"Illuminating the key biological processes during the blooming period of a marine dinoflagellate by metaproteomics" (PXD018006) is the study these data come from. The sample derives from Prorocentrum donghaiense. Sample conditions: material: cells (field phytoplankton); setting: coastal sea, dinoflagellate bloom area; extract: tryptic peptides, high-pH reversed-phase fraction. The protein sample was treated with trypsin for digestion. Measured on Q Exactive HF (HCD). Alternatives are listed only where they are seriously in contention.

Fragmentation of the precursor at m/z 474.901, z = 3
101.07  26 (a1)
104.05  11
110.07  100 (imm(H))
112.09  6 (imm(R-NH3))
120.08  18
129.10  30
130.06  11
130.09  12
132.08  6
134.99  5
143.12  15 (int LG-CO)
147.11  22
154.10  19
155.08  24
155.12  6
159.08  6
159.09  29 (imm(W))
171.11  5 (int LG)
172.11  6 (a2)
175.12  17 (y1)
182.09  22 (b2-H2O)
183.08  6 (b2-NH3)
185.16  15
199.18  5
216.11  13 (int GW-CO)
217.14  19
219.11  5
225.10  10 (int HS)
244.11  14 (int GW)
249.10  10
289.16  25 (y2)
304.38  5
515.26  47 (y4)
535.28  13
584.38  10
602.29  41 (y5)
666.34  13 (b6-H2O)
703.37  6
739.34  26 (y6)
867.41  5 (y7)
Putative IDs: {"QALGWQHSPENR": "secure"}
PTMs: none
Molecular formula: C61H91N21O19
Backbone bonds with an ion: 6 of 11
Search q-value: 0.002
Protein match: FAD-binding PCMH-type domain-containing protein (PCOR1329_LOCUS17211, A0ABN9R364)
Residues: 399-410
Measured neutral mass: 1421.681 Da
Order not shown by the fragments: Q1-W5, P9-E10